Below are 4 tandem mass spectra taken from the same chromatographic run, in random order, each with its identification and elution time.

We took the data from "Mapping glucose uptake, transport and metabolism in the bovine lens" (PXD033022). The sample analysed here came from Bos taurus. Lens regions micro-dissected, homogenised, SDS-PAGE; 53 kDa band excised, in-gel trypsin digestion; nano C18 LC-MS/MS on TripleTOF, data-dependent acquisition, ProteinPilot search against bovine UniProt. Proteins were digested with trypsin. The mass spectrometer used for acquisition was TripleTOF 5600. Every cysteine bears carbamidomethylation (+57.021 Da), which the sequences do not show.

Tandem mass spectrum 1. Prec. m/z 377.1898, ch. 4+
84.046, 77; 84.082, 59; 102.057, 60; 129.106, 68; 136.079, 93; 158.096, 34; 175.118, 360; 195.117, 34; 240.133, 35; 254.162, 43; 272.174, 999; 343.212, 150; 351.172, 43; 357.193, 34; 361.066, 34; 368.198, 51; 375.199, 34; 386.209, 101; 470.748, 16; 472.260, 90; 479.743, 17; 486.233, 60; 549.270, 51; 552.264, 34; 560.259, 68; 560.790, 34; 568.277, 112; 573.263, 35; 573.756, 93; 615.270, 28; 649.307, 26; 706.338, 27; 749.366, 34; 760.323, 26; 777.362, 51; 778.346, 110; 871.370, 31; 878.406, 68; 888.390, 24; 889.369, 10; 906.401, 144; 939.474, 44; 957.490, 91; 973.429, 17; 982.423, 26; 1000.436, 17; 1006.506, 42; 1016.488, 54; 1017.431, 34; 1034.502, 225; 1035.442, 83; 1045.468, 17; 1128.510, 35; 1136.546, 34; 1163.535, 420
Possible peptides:
* KEQYERAEEAPR (99%)
Explained peaks: y1 (175.118) | y2 (272.174) | y3 (343.212) | y4 (472.260) | y8 (957.490) | b3 (386.209) | b4 (549.270) | b8 (1034.502) | b9 (1163.535) | y1-NH3 (158.096) | y2-H2O (254.162) | y8-H2O (939.474) | y9-NH3++ (552.264) | b2-H2O (240.133) | b3-H2O (368.198) | b8-H2O (1016.488) | b9-H2O++ (573.263) | b9-NH3++ (573.756) | a8 (1006.506) | int. ERA (357.193) | int. ERAE (486.233) | imm(E-H2O) (84.046) | imm(K-NH3) (84.082) | imm(E) (102.057) | imm(Y) (136.079)
Recorded at 11.5 min

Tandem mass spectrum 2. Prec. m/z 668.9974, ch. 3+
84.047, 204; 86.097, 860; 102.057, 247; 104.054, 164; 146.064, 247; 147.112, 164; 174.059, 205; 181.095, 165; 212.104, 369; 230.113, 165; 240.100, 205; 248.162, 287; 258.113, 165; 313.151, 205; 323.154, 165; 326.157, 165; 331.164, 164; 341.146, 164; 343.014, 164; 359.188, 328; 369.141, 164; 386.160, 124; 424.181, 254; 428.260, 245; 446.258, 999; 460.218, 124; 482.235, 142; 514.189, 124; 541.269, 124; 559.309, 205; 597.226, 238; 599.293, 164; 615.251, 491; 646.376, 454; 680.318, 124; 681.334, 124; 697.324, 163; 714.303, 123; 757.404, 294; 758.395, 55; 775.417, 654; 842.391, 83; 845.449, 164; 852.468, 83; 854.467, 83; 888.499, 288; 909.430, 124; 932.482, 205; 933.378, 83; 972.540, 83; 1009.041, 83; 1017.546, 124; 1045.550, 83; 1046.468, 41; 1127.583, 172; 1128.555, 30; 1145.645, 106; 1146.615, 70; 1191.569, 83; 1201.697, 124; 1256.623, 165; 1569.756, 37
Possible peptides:
* (+42.01)-METQTVQQELESLPTTK (99%)
Explained peaks: y1 (147.112) | y2 (248.162) | y4 (446.258) | y6 (646.376) | y7 (775.417) | y8 (888.499) | y9 (1017.546) | b1 (174.059) | y7-H2O (757.404) | y7-NH3 (758.395) | y10-H2O (1127.583) | y11-NH3 (1256.623) | b4-H2O (514.189) | b5-H2O (615.251) | b6-H2O (714.303) | a1 (146.064) | int. TQ-H2O (212.104) | int. TQ (230.113) | imm(L/I) (86.097) | imm(M) (104.054)
Recorded at 22.4 min

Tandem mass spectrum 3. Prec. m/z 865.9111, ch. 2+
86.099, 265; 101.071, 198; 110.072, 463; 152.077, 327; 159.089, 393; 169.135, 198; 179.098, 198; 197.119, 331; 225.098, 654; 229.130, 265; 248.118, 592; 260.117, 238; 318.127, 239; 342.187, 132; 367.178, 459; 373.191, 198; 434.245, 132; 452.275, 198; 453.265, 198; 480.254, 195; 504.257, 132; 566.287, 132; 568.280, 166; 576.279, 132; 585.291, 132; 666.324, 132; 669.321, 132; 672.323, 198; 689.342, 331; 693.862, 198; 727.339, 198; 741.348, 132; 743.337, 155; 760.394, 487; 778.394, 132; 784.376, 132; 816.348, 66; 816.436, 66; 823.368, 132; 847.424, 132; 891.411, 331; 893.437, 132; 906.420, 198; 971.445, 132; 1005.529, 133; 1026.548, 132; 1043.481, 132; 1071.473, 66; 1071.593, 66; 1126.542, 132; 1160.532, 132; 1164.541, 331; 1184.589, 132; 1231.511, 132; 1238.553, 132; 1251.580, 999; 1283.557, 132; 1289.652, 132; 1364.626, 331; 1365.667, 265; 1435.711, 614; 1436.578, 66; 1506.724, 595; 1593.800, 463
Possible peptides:
* HSAALSCLMAPAVSCR (99%)
Explained peaks: y6 (689.342) | y8 (891.411) | y10 (1164.541) | y11 (1251.580) | y12 (1364.626) | y13 (1435.711) | y14 (1506.724) | b2 (225.098) | b4 (367.178) | b5 (480.254) | b9 (971.445) | y2-NH3 (318.127) | y6-NH3 (672.323) | y7-NH3 (743.337) | imm(L/I) (86.099) | imm(H) (110.072)
Recorded at 18.5 min

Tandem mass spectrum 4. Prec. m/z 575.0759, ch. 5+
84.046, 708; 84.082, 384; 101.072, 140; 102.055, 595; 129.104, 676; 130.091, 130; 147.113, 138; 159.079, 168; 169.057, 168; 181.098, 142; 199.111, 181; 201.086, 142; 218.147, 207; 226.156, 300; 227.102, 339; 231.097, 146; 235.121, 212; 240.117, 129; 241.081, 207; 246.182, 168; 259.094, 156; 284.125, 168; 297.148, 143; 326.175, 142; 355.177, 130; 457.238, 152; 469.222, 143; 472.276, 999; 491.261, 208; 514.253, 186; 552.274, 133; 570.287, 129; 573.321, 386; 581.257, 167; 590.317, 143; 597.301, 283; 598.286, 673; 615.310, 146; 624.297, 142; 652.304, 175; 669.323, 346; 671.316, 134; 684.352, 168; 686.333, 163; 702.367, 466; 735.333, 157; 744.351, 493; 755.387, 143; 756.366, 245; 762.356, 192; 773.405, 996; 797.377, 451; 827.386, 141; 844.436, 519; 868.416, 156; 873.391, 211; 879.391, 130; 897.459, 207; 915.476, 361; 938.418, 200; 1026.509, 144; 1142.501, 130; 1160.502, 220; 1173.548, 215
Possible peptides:
* KAEGAGTEEEGTPKENEAQAAAETPEVK (99%)
Explained peaks: y1 (147.113) | y2 (246.182) | y4 (472.276) | y5 (573.321) | y6 (702.367) | y7 (773.405) | y8 (844.436) | y9 (915.476) | b5 (457.238) | b6 (514.253) | b7 (615.310) | b8 (744.351) | b9 (873.391) | b12 (1160.502) | b17++ (879.391) | y6-H2O (684.352) | y7-H2O (755.387) | y7-NH3 (756.366) | y9-H2O (897.459) | y10-NH3 (1026.509) | y14-NH3++ (735.333) | b7-H2O (597.301) | b7-NH3 (598.286) | b12-H2O (1142.501) | int. AE (201.086) | int. PK (226.156) | int. PE (227.102) | int. TE (231.097) | int. EE-H2O (241.081) | int. EE (259.094) | int. PKENEA (669.323) | imm(K-NH3) (84.082) | imm(Q) (101.072) | imm(E) (102.055)
Recorded at 14.1 min